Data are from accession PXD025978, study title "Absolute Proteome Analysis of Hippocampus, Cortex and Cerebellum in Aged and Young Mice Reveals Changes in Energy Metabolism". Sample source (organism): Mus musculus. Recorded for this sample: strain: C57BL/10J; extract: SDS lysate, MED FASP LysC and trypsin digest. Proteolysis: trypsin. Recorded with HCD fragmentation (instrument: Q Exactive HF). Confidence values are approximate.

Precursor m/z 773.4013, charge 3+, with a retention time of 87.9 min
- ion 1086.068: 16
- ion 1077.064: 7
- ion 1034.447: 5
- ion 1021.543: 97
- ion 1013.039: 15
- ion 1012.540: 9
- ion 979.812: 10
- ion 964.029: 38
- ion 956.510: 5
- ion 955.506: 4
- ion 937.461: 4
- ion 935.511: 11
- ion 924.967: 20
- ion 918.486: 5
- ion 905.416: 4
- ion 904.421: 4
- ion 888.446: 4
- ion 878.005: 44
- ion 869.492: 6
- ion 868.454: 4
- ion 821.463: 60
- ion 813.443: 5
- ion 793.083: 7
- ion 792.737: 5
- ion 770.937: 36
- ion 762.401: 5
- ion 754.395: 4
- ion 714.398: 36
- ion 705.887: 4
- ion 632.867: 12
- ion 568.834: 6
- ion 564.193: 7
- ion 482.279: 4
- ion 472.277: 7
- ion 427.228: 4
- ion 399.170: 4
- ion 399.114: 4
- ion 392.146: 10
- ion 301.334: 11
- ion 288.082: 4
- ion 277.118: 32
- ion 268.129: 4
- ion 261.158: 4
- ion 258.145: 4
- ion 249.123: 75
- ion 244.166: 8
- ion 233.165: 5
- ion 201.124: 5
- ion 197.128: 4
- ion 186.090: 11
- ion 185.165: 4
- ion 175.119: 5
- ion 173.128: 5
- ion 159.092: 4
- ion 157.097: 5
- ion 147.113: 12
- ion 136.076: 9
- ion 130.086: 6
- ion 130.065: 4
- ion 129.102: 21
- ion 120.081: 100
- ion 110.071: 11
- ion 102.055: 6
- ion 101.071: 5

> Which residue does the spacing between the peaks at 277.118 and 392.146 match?
For a gap of 115.028, the match is aspartate (D), with residue mass 115.027.

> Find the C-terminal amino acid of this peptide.
Arginine, symbol R.

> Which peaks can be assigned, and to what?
[(175.119, "y1"), (482.279, "y4"), (568.834, "y10²⁺"), (632.867, "y11²⁺"), (714.398, "y12²⁺"), (770.937, "y13²⁺"), (821.463, "y14²⁺"), (878.005, "y15²⁺"), (935.511, "y16²⁺"), (964.029, "y17²⁺"), (1021.543, "y18²⁺"), (1086.068, "y19²⁺"), (277.118, "b2"), (392.146, "b3"), (564.193, "b5"), (705.887, "y12-NH3²⁺"), (869.492, "y15-NH3²⁺"), (955.506, "y17-NH3²⁺"), (1012.540, "y18-H2O²⁺"), (1013.039, "y18-NH3²⁺"), (1077.064, "y19-H2O²⁺"), (249.123, "a2"), (288.082, "int(DGD)"), (101.071, "Imm-Q"), (102.055, "Imm-E"), (110.071, "Imm-H"), (120.081, "Imm-F"), (136.076, "Imm-Y")]

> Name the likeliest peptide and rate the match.
FEDGDLTLYQSNAILRHLGR
Match probability: 99%